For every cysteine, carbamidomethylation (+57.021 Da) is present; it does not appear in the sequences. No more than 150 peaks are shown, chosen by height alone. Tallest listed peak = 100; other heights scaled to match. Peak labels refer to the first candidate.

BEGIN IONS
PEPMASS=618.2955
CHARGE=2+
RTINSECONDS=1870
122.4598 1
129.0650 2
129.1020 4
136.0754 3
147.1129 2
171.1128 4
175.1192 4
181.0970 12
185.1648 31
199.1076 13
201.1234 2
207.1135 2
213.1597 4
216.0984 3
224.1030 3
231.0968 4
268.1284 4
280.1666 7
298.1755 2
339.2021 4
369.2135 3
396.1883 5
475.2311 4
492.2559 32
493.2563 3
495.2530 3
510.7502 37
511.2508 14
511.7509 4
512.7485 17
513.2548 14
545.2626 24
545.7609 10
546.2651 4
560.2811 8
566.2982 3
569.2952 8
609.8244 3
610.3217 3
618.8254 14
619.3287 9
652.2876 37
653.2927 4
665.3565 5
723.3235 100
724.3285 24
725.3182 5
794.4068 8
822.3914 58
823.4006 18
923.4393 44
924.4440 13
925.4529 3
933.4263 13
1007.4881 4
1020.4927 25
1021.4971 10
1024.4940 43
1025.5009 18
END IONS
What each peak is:
mz,ion
175.12,y1 +R
492.26,y4 +PGY
652.29,y5 +C
723.32,y6 +A
822.39,y7 +V
923.44,y8 +T
1020.49,y9 +P
510.75,y9^2+
129.07,b2 +AG
216.10,b3 +S
475.23,y4-NH3
545.26,y10-H2O^2+
396.19,b5-H2O
495.25,b6-H2O
566.30,b7-H2O
171.11,internal-VA
181.10,internal-PT-H2O
199.11,internal-PT
201.12,internal-TV
280.17,internal-PTV-H2O
298.18,internal-PTV
369.21,internal-PTVA
136.08,immonium Y
493.26,y4 iso1
511.25,y9^2+ iso1
511.75,y9^2+ iso2
545.76,y10-H2O^2+ iso1
546.27,y10-H2O^2+ iso2
653.29,y5 iso1
724.33,y6 iso1
823.40,y7 iso1
924.44,y8 iso1
925.45,y8 iso2
1021.50,y9 iso1
Putative IDs:
1. AGSPTVACPGYR, probability 0.99
Modifications: only the fixed ones
Elemental formula: C52H82N16O17S
Explained intensity: 70%
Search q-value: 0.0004
Precursor neutral mass: 1234.576 Da

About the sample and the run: Enzyme used for proteolysis: trypsin. The spectra come from Q Exactive, and fragmentation was by HCD.